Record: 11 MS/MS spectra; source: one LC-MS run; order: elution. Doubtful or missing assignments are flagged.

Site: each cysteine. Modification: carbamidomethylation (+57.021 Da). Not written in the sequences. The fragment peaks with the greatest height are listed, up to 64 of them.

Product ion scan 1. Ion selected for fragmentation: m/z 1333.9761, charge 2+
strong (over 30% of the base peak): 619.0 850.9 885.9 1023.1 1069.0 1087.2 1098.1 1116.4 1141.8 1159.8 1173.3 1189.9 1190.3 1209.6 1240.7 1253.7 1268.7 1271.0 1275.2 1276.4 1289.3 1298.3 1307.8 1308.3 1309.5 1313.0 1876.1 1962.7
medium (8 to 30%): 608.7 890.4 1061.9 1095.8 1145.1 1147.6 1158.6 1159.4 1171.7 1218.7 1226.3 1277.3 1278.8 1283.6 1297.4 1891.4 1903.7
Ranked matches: no reliable match
Precursor neutral mass: 2665.938 Da

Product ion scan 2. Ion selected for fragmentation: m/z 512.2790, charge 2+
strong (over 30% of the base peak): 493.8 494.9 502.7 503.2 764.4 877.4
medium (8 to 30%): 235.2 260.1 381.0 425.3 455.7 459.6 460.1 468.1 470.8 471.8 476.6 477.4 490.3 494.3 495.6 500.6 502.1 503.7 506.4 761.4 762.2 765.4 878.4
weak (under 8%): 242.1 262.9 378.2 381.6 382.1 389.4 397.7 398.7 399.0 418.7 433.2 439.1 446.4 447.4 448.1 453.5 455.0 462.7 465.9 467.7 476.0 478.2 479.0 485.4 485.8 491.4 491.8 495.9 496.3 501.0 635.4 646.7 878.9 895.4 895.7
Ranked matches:
#1 YVSREELK (prob. 55%)
Precursor neutral mass: 1022.543 Da
Ions assigned:
y3: 389.4
y6: 761.4
b4: 506.4
b5: 635.4
b6: 764.4
b7: 877.4
a2: 235.2
y2 or y4 2+: 260.1
p-H2O 2+: 503.2
b6 isotope: 765.4
b7 isotope: 878.4

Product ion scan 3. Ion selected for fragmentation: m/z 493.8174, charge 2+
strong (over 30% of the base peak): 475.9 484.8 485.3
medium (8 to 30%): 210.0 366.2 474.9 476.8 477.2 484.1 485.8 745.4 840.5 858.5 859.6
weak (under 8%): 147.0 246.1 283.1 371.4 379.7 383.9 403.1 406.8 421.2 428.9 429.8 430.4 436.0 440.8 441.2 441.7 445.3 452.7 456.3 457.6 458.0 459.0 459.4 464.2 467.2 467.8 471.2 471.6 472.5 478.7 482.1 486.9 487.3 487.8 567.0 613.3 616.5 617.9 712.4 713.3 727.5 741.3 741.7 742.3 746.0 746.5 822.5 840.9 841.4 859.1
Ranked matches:
#1 KLEELKVK (prob. 90%)
Precursor mass error: +3.1 ppm; Precursor neutral mass: 985.620 Da; Order not shown by the fragments: none
Ions assigned:
y1: 147.0
y2: 246.1
y4: 487.3
y6: 745.4
y7: 858.5
b5: 613.3
b6: 741.3
b7: 840.5
b4-H2O: 482.1
b7-H2O: 822.5
p-H2O 2+: 484.8

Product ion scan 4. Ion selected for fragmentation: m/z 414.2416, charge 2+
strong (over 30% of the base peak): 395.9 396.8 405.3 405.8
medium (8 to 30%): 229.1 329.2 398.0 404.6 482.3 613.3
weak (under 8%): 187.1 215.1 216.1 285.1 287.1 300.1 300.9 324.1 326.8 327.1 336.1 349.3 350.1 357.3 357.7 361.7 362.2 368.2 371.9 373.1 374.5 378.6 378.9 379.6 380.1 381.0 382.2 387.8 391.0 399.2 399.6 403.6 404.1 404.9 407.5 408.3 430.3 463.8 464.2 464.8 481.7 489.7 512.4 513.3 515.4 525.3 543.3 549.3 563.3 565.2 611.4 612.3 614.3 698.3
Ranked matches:
#1 QGVLTPGR (prob. 35%)
Precursor neutral mass: 826.469 Da
Ions assigned:
y3: 329.2
y4: 430.3
y5: 543.3
b3: 285.1
y2-NH3: 215.1
y5-H2O: 525.3
b5-NH3: 482.3
p-H2O 2+: 405.3

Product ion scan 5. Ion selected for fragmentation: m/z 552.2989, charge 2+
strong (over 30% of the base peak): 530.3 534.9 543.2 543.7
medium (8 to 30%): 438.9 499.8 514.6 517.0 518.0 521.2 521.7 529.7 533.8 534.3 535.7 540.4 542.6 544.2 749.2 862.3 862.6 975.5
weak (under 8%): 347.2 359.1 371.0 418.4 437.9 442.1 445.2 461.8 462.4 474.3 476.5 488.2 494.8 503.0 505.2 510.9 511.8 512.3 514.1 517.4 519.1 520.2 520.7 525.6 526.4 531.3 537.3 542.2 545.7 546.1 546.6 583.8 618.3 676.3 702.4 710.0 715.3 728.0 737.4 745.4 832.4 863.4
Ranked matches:
#1 KIICDDALR (prob. 65%)
Precursor neutral mass: 1102.583 Da
Ions assigned:
y3: 359.1
y4: 474.3
y6: 749.2
y7: 862.3
y8: 975.5
b6: 745.4
p-H2O 2+: 543.2

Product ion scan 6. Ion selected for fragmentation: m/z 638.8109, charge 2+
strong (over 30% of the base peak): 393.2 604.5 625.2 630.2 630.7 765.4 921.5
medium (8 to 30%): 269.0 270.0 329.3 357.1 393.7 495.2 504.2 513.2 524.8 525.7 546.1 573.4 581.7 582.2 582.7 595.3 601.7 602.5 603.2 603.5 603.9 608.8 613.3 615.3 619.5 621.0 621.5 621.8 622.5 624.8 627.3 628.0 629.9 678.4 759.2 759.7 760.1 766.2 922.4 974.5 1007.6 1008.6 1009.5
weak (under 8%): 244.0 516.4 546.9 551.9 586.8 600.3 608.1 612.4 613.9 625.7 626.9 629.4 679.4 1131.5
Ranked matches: no peptide assigned
Precursor neutral mass: 1275.607 Da

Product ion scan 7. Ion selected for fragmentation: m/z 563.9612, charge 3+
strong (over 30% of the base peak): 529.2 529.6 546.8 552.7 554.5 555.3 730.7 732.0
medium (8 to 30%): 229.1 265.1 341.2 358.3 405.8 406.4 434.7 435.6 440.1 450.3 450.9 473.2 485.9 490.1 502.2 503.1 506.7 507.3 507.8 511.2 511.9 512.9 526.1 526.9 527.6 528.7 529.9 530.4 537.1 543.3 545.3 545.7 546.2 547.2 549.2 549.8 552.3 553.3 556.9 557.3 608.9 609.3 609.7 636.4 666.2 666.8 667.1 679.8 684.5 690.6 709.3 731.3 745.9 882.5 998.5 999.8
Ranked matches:
#1 NNEDYRSPAIPALTK as its M+1 isotope (prob. 45%)
#2 ALRGGGEALTSVMSNAR (prob. 5%)
More than one peptide fits the precursor and some of the fragments.
Precursor neutral mass: 1688.862 Da (M+1 peak)
Ions assigned (first sequence):
y5: 529.2
y8 2+: 405.8
y10 2+: 527.6
y11 2+: 608.9
y13 2+: 730.7
b2: 229.1
b3: 358.3
b4: 473.2
b5: 636.4

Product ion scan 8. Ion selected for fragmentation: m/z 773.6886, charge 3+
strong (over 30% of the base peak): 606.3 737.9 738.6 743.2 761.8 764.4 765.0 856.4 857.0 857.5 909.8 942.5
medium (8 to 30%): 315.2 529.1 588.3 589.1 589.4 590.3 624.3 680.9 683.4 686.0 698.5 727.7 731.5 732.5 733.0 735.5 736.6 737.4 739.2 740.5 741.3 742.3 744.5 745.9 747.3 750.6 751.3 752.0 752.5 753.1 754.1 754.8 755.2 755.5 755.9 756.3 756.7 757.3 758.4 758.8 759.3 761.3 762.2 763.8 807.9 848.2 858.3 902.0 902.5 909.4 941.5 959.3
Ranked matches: no reliable match
Precursor neutral mass: 2318.044 Da

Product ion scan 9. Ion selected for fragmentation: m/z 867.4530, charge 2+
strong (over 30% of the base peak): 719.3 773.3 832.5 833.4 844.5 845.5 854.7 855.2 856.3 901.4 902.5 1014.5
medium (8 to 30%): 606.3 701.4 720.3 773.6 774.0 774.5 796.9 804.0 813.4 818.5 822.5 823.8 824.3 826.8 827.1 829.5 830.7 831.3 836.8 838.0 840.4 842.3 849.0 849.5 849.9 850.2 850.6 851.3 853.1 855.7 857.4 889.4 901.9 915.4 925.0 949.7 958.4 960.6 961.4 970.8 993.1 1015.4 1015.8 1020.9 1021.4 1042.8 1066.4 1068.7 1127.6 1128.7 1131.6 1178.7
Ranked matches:
#1 YVDEVIIGAPWEVSR as its M+1 isotope (prob. 45%)
Precursor neutral mass: 1732.891 Da (M+1 peak)
Ions assigned:
y6: 773.3
y7: 844.5
y8: 901.4
y9: 1014.5
y10: 1127.6
b5: 606.3
b6: 719.3
b7: 832.5
b8: 889.4
b9: 960.6
b6-H2O: 701.4
b6 isotope: 720.3

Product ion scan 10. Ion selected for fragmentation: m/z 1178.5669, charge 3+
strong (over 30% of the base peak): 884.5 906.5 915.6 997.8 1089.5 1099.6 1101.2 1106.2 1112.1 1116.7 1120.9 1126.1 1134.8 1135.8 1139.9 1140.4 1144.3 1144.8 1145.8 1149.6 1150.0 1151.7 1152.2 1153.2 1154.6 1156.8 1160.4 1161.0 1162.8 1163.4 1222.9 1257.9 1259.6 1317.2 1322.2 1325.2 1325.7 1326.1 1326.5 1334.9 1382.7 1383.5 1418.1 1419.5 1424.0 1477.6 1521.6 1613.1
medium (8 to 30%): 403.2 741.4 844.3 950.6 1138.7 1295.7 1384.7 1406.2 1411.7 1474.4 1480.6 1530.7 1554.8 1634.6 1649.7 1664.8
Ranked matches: unassigned
Precursor neutral mass: 3532.679 Da

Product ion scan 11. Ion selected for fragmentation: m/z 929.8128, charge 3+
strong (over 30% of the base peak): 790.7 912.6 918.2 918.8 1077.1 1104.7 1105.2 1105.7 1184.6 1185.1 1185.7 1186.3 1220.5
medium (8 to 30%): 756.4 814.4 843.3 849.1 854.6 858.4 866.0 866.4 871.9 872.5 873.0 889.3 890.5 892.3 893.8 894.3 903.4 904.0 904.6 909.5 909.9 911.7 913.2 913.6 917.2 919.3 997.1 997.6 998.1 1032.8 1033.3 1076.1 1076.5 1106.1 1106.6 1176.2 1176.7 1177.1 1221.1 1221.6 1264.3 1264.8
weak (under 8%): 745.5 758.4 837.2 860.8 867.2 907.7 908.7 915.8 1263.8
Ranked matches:
#1 SSSSACGSADVLEALGVVLDLGPEGIKR (prob. 90%)
Precursor mass error: +1.6 ppm; Precursor neutral mass: 2786.417 Da; Order not shown by the fragments: D10-L21, G22-R28
Ions assigned:
y7: 756.4
y19 2+: 997.1
y20 2+: 1032.8
y21 2+: 1076.1
y22 2+: 1104.7
y23 2+: 1184.6
y24 2+: 1220.5
y25 2+: 1263.8
b10-H2O: 892.3

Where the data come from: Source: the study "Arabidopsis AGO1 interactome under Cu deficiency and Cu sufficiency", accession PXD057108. Organism: Arabidopsis thaliana. The sample: strain: Col-0; material: seedlings; time: 12 days growth; extract: Strep-Tactin affinity purification of TST-AGO1 complexes. Digestion was done with trypsin. Peptides were fragmented with CID and the spectra were recorded on Orbitrap Fusion. Fragment masses are of low resolution, good to about 0.5 m/z.